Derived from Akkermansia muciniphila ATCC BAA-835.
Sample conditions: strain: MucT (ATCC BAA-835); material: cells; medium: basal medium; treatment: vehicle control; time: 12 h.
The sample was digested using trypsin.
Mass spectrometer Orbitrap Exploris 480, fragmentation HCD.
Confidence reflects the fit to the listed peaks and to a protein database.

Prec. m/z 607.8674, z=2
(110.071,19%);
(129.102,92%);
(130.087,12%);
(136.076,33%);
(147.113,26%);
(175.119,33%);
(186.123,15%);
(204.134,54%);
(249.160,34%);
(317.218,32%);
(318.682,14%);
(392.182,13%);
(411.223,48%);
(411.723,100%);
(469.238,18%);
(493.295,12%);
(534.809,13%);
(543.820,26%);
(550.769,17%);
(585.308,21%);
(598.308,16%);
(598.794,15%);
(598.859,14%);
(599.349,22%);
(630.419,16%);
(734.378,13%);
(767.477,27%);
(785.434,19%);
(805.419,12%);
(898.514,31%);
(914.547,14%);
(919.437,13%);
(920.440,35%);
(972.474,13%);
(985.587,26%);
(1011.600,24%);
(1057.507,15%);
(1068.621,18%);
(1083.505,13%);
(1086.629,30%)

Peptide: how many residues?
Residues: 11.

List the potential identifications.
KTAFHTVILGK (firm)

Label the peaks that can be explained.
* 147.113 = y1
* 204.134 = y2
* 317.218 = y3
* 630.419 = y6
* 767.477 = y7
* 914.547 = y8
* 985.587 = y9
* 493.295 = y9^2+
* 1086.629 = y10
* 543.820 = y10^2+
* 785.434 = b7
* 898.514 = b8
* 1011.600 = b9
* 1068.621 = b10
* 534.809 = b10^2+
* 129.102 = y1-H2O
* 130.087 = y1-NH3
* 186.123 = y2-H2O
* 598.859 = prec-H2O^2+
* 599.349 = prec-NH3^2+
* 110.071 = imm H

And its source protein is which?
MnmC-like methyltransferase domain-containing protein (Amuc_0693, B2UPZ5), residues 204 to 214.